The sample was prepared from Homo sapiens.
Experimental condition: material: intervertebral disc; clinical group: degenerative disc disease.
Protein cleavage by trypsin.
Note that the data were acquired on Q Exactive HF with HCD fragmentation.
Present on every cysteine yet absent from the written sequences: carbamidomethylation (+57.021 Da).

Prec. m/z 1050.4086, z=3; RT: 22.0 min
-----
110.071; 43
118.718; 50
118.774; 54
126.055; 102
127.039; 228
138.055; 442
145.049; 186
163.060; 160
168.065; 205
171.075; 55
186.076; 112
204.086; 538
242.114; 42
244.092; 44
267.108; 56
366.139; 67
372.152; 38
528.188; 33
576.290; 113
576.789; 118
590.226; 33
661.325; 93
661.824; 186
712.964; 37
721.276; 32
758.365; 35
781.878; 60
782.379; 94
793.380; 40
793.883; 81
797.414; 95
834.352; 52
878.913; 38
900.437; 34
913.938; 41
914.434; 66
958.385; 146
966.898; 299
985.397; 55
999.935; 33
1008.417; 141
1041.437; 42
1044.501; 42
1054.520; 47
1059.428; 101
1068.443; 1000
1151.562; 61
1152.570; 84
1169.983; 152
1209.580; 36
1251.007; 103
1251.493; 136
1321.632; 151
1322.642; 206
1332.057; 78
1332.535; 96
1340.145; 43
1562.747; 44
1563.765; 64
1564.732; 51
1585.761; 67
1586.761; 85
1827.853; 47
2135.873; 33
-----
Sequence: HEEGHMLN(HexNAc2Hex5)CTCFGQGR
Match probability: 90%
Molecular formula: C123H193N29O61S3; Monoisotopic mass: 3148.2054 Da; Precursor error: -0.4 ppm; Intensity explained: 46%; Cleavages seen: 5 of 15; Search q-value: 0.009; From protein: Fibronectin (FN1, P02751); Location: 535-550; Observed mass: 3148.204 Da; Residues the ladder does not order: H1-E2, E3-H5, C9-R16
Interpreted peaks: Y1^2 = 1068.44, ox HexNAc = 204.09, ox HexNAc fragment = 138.06, Y0^2 = 966.90, ox HexNAc-2H2O = 168.07, Y2^2 = 1169.98, ox HexNAc-H2O = 186.08, Y3^2 = 1251.01, ox HexHexNAc = 366.14, b2 = 267.11, y8 = 985.40, b7 = 834.35, imm(H) = 110.07, ox Hex2HexNAc = 528.19, Y1 = 2135.87, b5 = 590.23, b6 = 721.28